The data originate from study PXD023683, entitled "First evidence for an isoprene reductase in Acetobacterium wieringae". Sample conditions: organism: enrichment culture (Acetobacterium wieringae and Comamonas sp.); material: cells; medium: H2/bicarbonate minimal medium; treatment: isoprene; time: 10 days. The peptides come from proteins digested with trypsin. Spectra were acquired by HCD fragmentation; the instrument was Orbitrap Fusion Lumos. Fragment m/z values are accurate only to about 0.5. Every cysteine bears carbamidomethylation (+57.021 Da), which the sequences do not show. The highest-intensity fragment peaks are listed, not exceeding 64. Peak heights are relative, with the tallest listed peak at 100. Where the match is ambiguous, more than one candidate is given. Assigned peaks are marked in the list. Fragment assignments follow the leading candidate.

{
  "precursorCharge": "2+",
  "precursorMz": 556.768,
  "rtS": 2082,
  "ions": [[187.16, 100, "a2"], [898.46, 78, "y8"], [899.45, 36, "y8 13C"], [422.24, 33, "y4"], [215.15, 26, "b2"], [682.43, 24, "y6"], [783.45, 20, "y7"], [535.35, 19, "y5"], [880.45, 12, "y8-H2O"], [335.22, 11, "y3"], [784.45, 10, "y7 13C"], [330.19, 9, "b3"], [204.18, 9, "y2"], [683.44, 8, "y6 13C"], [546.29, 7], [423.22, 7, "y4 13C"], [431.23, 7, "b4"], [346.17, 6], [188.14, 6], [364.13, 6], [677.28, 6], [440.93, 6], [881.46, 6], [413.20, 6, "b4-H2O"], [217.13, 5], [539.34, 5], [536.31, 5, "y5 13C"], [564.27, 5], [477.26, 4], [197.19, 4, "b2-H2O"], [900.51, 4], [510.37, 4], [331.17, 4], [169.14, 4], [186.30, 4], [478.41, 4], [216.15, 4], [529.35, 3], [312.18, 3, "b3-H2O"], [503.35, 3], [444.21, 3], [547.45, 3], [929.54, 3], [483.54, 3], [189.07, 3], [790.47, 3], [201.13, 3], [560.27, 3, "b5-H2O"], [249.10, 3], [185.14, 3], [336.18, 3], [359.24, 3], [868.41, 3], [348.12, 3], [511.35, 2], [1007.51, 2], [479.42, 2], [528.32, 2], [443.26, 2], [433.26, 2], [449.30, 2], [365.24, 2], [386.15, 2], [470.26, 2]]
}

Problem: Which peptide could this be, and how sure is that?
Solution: DVDTFISMGK (99%)

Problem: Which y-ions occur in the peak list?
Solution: y2, y3, y4, y5, y6, y7 and y8.